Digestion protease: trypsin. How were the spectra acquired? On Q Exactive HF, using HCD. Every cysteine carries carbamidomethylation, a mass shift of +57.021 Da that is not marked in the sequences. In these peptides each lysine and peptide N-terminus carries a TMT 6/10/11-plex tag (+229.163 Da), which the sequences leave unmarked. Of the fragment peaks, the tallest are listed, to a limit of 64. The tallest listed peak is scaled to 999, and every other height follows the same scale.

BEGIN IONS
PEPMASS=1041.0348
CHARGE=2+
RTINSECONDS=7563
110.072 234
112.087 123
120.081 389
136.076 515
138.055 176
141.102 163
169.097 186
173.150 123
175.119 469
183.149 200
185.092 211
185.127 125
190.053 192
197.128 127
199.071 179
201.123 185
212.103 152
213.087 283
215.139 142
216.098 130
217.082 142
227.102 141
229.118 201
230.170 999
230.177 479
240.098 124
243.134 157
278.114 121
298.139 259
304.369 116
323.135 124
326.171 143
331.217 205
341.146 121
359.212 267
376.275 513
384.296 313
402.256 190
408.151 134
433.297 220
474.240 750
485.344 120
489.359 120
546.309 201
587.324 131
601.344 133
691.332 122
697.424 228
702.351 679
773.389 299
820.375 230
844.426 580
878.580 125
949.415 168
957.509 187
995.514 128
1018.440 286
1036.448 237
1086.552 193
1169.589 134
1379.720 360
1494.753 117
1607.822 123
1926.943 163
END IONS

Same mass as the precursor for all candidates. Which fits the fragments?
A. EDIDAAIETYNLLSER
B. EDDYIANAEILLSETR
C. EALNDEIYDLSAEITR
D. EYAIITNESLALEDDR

Best fit: A
b and y ions matched: 13 for A, 4 for B, 2 for C and 2 for D.

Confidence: 0.99
Fragment annotation: 112.09 = Imm-R-NH3, 136.08 = Imm-Y, 175.12 = y1, 230.17 = intact tag, 331.22 = a1, 359.21 = b1, 474.24 = b2, 587.32 = b3, 702.35 = b4, 773.39 = b5, 844.43 = b6, 957.51 = b7, 995.51 = y8, 1086.55 = b8, 1169.59 = b9-H2O, 1379.72 = y12, 1494.75 = y13, 1607.82 = y14